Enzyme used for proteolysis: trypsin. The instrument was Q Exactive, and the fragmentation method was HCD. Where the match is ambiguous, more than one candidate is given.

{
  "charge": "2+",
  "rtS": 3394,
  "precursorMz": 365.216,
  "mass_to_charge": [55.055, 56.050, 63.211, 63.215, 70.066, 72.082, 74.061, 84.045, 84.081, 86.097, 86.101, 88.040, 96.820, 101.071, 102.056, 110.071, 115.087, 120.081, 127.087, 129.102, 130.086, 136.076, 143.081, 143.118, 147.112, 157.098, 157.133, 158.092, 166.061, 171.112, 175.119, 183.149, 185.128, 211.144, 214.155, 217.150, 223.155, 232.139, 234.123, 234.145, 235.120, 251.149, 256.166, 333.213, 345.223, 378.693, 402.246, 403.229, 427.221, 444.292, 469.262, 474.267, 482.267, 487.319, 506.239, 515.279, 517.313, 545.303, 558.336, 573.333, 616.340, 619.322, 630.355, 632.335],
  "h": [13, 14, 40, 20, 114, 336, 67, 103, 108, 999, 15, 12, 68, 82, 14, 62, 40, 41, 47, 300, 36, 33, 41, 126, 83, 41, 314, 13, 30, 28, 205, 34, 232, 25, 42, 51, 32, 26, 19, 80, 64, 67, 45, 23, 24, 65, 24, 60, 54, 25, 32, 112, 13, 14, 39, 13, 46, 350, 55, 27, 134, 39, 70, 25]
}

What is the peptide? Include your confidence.
LAAALDR
Confidence in the match: high, 99%
Also possible: none

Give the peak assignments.
86.097: L/I immonium, 88.040: D immonium, 115.087: AA-CO internal, 143.081: AA internal, 157.133: a2, 158.092: y1-NH3, 175.119: y1, 185.128: b2, 256.166: b3, 403.229: y3, 474.267: y4, 545.303: y5, 616.340: y6

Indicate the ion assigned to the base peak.
Assignment for m/z 86.097: L/I immonium, i.e. the immonium ion of leucine or isoleucine.

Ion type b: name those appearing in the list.
b2 and b3.

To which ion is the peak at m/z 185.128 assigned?
m/z: 185.128 | Ion: b2 | Description: the first 2 residues (LA), charge 1+

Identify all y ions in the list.
y1, y3, y4, y5 and y6.